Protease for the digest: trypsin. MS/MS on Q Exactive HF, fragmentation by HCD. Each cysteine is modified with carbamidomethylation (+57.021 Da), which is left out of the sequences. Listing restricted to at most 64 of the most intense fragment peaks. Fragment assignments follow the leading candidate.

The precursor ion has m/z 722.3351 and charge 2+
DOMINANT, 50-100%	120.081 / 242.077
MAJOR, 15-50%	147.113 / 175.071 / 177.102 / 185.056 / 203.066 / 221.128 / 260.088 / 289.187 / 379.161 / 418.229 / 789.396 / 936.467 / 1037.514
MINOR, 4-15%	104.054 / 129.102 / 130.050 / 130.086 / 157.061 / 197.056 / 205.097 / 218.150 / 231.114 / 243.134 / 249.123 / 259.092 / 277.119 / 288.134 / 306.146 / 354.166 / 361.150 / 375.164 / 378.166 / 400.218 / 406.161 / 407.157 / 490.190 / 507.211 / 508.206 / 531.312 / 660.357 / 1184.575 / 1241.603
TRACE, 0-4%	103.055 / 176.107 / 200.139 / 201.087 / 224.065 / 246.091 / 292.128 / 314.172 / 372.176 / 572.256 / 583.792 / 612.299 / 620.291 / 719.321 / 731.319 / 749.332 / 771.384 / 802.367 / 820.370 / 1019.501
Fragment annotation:
m/z 147.113: y1
m/z 218.150: y2
m/z 289.187: y3
m/z 418.229: y4
m/z 531.312: y5
m/z 660.357: y6
m/z 789.396: y7
m/z 936.467: y8
m/z 1037.514: y9
m/z 1184.575: y10
m/z 1241.603: y11
m/z 203.066: b2
m/z 260.088: b3
m/z 407.157: b4
m/z 508.206: b5
m/z 129.102: y1-H2O
m/z 130.086: y1-NH3
m/z 200.139: y2-H2O
m/z 400.218: y4-H2O
m/z 771.384: y7-H2O
m/z 1019.501: y9-H2O
m/z 583.792: y10-H2O++
m/z 612.299: y11-H2O++
m/z 185.056: b2-H2O
m/z 242.077: b3-H2O
m/z 490.190: b5-H2O
m/z 175.071: a2
m/z 379.161: a4
m/z 177.102: GF-CO internal
m/z 201.087: EA internal
m/z 205.097: GF internal
m/z 221.128: FT-CO internal
m/z 231.114: FT-H2O internal
m/z 243.134: EL internal
m/z 249.123: FT internal
m/z 259.092: EE internal
m/z 277.119: FE internal
m/z 288.134: GFT-H2O internal
m/z 292.128: SGF internal
m/z 306.146: GFT internal
m/z 314.172: LEA internal
m/z 354.166: EEL-H2O internal
m/z 372.176: EEL internal
m/z 378.166: TFE internal
m/z 406.161: FEE internal
m/z 507.211: TFEE internal
m/z 120.081: imm. F
Ranked matches:
1. DSGFTFEELEAAK: 0.99
Molecular formula: C64H94N14O24; Theoretical neutral mass: 1442.6565 Da; Share of listed intensity explained: 91%; Bond coverage: 11 of 12; Order not fixed by the main ion series: D1-S2